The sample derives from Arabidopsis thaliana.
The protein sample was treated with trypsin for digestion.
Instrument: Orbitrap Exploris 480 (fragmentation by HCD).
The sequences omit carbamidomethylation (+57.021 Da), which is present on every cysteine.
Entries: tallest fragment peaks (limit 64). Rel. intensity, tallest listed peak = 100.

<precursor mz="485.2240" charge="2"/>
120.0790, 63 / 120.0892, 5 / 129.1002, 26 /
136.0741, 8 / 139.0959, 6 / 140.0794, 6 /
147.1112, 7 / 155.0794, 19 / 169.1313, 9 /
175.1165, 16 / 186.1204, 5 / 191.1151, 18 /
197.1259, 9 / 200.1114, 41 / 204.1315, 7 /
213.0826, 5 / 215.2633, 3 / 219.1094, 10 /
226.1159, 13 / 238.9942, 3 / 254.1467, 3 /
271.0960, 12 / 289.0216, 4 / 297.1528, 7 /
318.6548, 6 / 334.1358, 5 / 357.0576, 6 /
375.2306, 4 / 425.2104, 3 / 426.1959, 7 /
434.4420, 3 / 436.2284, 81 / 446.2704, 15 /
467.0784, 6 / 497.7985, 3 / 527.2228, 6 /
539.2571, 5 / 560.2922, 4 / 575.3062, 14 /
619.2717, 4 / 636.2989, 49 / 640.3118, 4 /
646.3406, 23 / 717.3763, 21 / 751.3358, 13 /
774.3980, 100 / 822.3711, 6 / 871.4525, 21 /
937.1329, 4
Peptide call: FADPNSYR [high]
Chemical formula: C43H60N12O14
Precursor error: -1.8 ppm
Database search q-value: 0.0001
Neutral mass: 968.433 Da
Residues the ladder does not order: S6-Y7
Peaks accounted for: 175.1165 -> y(1) +R | 425.2104 -> y(3) +SY | 539.2571 -> y(4) +N | 636.2989 -> y(5) +P | 318.6548 -> y(5)^2 | 751.3358 -> y(6) +D | 822.3711 -> y(7) +A | 219.1094 -> b(2) +FA | 334.1358 -> b(3) +D | 619.2717 -> y(5)-17 | 527.2228 -> b(5)-18 | 191.1151 -> a(2) | 120.0790 -> imm. F | 136.0741 -> imm. Y
Probably mixed in: VPGAAEASIR (2+, m/z 485.77): 197.1259 -> b(2) | 254.1467 -> b(3) | 375.2306 -> y(3) | 446.2704 -> y(4) | 575.3062 -> y(5) | 646.3406 -> y(6) | 717.3763 -> y(7) | 774.3980 -> y(8) | 871.4525 -> y(9)